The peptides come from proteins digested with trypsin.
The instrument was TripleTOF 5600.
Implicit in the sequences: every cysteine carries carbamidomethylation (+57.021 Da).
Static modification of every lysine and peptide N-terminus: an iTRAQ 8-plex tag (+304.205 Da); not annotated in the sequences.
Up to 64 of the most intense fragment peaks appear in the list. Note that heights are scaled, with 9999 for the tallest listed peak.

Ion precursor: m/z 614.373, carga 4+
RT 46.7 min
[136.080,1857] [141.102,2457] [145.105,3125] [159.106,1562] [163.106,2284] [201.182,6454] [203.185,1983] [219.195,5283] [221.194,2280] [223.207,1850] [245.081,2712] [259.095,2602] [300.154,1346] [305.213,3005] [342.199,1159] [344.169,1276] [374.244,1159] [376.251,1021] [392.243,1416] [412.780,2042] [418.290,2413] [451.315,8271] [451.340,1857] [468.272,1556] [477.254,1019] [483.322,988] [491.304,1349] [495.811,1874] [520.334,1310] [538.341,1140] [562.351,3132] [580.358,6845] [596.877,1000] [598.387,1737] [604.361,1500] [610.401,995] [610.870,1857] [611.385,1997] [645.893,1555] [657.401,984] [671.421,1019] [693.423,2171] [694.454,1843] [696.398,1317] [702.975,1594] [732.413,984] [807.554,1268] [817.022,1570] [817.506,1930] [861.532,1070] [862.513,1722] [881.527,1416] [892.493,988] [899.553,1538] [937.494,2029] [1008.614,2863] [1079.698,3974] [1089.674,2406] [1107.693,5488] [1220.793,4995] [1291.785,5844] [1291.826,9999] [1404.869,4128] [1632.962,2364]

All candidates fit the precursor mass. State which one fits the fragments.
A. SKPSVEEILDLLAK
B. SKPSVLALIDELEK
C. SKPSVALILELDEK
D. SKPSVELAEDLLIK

SKPSVLALIDELEK, labeled B.

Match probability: 99%
Peak labels: cleaved tag (305.213); internal LID (342.199); b1 (392.243); b2(2+) (412.780); y1 (451.315); b4-H2O(2+) (495.811); y2-H2O (562.351); y2 (580.358); b8-NH3(2+) (694.454); b10(2+) (817.022); b11(2+) (881.527); b4 (1008.614); a5 (1079.698); b5-H2O (1089.674); b5 (1107.693); b6 (1220.793); b7 (1291.826)